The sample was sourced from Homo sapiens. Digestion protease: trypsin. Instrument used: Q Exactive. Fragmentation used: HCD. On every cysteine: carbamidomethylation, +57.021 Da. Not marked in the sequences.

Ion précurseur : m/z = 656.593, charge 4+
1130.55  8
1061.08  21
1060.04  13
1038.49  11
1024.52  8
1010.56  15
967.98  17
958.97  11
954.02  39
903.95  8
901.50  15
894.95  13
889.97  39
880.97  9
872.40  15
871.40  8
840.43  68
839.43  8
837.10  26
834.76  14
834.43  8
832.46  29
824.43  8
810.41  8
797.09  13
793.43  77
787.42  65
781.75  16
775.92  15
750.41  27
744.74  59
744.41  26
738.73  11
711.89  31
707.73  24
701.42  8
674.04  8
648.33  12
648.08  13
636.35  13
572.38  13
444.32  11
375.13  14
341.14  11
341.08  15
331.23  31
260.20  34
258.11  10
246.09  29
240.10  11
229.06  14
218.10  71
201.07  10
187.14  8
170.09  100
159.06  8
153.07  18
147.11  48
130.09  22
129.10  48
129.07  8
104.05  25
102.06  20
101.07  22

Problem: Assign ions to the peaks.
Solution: 147.11: y1 +K, 260.20: y2 +L, 331.23: y3 +A, 444.32: y4 +I, 572.38: y5 +Q, 701.42: y6 +E, 901.50: y8 +EA, 711.89: y12++, 775.92: y13++ +Q, 832.46: y14++ +L, 889.97: y15++ +D, 954.02: y16++ +K, 636.35: y16+++, 1010.56: y17++ +I, 674.04: y17+++, 1061.08: y18++ +T, 707.73: y18+++, 750.41: y19+++ +Q, 793.43: y20+++ +E, 837.10: y21+++ +M, 246.09: b2 +NM, 375.13: b3 +E, 129.10: y1-H2O, 130.09: y1-NH3, 880.97: y15-H2O++, 229.06: b2-NH3, 218.10: a2, 240.10: int. EQ-H2O, 258.11: int. EQ, 101.07: imm. Q, 102.06: imm. E, 104.05: imm. M

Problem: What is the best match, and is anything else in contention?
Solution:
- NMEQTIKDLQHRLDEAEQIALK - 99%

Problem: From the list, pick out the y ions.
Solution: y1, y2, y3, y4, y5, y6, y8, y12, y13, y14, y15, y16, y17, y18, y19, y20 and y21.